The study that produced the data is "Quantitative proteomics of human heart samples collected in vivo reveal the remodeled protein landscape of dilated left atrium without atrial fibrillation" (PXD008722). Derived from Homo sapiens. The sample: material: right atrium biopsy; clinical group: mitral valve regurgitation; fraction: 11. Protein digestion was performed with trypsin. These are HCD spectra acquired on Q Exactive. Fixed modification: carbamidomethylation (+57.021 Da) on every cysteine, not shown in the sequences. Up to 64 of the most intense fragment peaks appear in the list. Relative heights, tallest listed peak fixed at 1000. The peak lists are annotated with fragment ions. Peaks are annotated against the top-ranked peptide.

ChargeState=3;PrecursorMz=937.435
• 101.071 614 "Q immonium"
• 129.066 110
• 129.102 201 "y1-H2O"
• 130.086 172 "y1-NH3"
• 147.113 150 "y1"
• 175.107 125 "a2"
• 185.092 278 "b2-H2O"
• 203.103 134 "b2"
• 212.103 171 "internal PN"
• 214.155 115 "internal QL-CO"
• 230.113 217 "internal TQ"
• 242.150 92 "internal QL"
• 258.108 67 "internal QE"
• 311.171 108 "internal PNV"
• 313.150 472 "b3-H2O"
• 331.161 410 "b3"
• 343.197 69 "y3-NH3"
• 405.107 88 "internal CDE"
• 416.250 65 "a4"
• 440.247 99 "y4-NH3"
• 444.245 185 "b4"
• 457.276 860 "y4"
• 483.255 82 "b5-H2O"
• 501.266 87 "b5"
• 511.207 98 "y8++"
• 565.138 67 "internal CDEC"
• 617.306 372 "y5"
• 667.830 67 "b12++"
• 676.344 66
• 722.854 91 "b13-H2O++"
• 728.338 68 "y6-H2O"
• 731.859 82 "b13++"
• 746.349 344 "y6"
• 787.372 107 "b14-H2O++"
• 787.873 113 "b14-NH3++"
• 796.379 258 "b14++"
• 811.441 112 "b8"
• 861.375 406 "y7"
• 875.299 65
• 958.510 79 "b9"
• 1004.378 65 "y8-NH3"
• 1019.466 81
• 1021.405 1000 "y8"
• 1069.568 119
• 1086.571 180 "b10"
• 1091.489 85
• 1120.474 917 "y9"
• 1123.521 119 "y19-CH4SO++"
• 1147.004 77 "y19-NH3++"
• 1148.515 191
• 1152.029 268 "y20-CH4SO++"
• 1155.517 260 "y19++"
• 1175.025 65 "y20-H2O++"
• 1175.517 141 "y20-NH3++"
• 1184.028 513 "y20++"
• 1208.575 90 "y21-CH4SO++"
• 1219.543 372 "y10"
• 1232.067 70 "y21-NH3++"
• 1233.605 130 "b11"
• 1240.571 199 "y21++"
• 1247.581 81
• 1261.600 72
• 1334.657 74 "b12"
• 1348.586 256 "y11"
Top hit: TTQLGPGRFQM[+15.9949]TQEVVCDECPNVK
Posterior probability: 99%
Modified residues: oxidation on M11
Calculated mass: 2809.2833 Da
Matched intensity: 93%
Bond coverage: 18 of 23
Source protein: DnaJ homolog subfamily B member 11 (DNAJB11, Q9UBS4)
Residues: 177-200
Organism: Homo sapiens
Neutral mass: 2809.283 Da
Residues whose order the peaks leave open: P6-R8, P21-V23